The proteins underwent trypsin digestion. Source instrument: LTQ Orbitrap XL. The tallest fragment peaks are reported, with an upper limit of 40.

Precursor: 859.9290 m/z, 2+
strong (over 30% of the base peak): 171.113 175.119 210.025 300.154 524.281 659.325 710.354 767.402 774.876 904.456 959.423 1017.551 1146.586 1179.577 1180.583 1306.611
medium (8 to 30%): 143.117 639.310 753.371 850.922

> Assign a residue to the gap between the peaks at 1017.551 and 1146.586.
They sit 129.035 apart, and that matches glutamate (E) (residue mass 129.043).

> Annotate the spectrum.
y1 +R 175.12, y4 +YVS 524.28, y5 +D 639.31, y6 +K 767.40, y7 +H 904.46, y8 +L 1017.55, y9 +E 1146.59, y10 +C[Carbamidomethyl] 1306.61, y11++ +L 710.35, y12++ +E 774.88, b2 +GI 171.11, b3 +E 300.15, a2 143.12, precursor-H2O++ 850.92

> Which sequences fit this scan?
GIELC[Carbamidomethyl]ELHKDYVSR (confidence 0.99)

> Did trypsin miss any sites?
Yes, 1: after K9.